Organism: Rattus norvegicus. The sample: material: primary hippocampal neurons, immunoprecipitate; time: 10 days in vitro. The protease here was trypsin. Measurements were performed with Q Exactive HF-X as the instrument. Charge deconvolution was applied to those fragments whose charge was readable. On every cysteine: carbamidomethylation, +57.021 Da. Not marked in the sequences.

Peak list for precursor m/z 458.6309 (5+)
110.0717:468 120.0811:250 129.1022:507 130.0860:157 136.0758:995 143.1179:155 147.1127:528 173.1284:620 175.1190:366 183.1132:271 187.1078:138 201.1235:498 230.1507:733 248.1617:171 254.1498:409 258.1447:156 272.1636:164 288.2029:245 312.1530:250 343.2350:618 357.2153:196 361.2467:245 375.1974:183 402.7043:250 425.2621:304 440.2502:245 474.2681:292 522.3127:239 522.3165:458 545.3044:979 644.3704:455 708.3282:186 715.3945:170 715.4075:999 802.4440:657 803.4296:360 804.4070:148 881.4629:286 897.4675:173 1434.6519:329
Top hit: SRHEEHERPEFVAYPHLR
Reliability: 90%
Chemical formula: C101H149N33O29
Matched intensity: 23%
Source protein: Cytochrome c oxidase subunit 6A1, mitochondrial (Cox6a1, P10818)
Taxon: Rattus norvegicus
Precursor neutral mass: 2288.118 Da
Residues whose order the peaks leave open: S1-F11, V12-Y14
What each peak is:
Imm-H: 110.0717
Imm-F: 120.0811
Imm-Y: 136.0758
y1: 175.1190
y2: 288.2029
y3: 425.2621
y4: 522.3165
b11: 1434.6519